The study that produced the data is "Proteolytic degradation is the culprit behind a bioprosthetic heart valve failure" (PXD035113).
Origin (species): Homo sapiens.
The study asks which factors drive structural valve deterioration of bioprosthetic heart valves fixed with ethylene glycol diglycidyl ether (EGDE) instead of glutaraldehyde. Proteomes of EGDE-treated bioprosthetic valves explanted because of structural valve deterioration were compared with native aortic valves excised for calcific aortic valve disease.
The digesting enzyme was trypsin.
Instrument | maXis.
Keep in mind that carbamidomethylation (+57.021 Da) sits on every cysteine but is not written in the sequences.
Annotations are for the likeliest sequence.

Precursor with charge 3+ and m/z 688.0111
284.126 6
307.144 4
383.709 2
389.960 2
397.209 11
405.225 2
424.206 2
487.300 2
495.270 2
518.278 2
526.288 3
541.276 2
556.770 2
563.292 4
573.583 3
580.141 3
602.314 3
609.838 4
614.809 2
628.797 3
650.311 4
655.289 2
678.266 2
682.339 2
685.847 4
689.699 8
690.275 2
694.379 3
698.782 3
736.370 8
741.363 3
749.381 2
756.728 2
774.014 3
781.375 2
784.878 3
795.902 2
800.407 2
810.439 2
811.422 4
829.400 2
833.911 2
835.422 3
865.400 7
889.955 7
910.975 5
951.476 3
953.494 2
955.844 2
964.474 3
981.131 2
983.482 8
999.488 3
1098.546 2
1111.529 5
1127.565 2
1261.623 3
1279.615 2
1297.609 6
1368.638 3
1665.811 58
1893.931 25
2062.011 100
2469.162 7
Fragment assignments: p (2062.011) | y15 (1665.811) | y17 (1893.931) | b4 (397.209) | y6 (736.370) | y16++ (889.955) | y7 (865.400) | y11 (1297.609) | b3 (284.126) | y9 (1111.529) | y2 (307.144) | b6-H2O (563.292) | y12 (1368.638) | b7 (694.379) | b10 (951.476) | y13++ (741.363) | y8 (964.474) | y14++ (784.878) | p-NH3+++ (682.339) | y7-H2O++ (424.206) | b11 (1098.546) | y11-H2O (1279.615)
What it could be:
* PADLPSLAADFVESKDVCK (very strong)
Mods: only the fixed ones
Error: +1.3 ppm
Bond coverage: 12 of 18
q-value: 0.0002
Protein match: Albumin (ALB, P02768)
Organism: Homo sapiens
Cleavage: one end was not made by the enzyme